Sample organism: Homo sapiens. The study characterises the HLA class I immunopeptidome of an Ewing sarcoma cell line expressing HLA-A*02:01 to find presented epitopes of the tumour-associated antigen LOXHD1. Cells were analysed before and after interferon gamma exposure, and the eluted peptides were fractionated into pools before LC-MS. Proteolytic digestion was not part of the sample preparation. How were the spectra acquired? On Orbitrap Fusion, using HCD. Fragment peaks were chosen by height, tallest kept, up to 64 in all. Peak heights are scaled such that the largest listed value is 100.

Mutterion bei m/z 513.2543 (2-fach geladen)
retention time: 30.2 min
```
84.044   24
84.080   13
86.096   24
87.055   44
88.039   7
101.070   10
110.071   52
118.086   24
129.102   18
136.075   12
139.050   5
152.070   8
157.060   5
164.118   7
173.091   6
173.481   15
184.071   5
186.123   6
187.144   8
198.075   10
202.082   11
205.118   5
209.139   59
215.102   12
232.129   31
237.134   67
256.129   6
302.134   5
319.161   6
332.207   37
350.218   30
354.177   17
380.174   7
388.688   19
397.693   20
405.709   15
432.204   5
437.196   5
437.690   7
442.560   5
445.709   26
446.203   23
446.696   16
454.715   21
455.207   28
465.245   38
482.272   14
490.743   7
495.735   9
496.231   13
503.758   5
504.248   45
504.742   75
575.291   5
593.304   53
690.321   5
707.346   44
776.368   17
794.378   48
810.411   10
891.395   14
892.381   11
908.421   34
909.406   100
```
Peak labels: parent-17^2 (504.742), b2 (237.134), a2 (209.139), b5 (593.304), Imm-H (110.071), b7 (794.378), parent-18^2 (504.248), Imm-N (87.055), b6 (707.346), b4 (465.245), b3-18 (332.207), b8 (908.421), y2 (232.129), b3 (350.218), b8-18^2 (445.709), y1 (118.086), Imm-L/I (86.096), Imm-Q-17 (84.044), b8-17^2 (446.203), b8^2 (454.715), b7^2 (397.693), b7-18^2 (388.688), b6^2 (354.177), b7-18 (776.368), b8-17 (891.395), y2-17 (215.102), NS internal (202.082), Imm-Q (101.070), Imm-D (88.039), y3 (319.161), NS-18 internal (184.071), y3-17 (302.134), b6-17 (690.321), b5-18 (575.291)
Suggested sequence: HVLDQNSNV
Probability correct: 99%
Formula: C42H68N14O16 | Intensity explained: 71% | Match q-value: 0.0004 | Source protein: Major vault protein (MVP, Q14764) | Location: 17-25 | Taxon: Homo sapiens